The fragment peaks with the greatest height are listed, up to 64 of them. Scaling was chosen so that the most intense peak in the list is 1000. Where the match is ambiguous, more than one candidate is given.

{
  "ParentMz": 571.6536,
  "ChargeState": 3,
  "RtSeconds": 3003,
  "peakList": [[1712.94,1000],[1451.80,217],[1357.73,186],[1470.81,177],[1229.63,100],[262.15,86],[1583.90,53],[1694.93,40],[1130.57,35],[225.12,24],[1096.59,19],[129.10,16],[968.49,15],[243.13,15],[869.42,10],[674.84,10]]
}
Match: (+42.01)-SILKVHAREIFDSR, 90%
Elemental formula: C76H125N23O22 | Precursor mass error: +1.2 ppm | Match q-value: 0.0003 | Protein: Alpha-enolase (ENO1, Q9XSJ4) | Residues: 2-15 | Species: Bos taurus
Peaks accounted for: {"1712.94": "precursor", "1451.80": "b12", "1357.73": "y11", "1470.81": "y12", "1229.63": "y10", "262.15": "y2", "1583.90": "y13", "1130.57": "y9", "225.12": "b2-H2O", "243.13": "b2"}

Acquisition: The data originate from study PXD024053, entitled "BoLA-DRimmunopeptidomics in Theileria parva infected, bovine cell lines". The sample was taken from Bos taurus. Which protease was used? None; the peptides were measured undigested.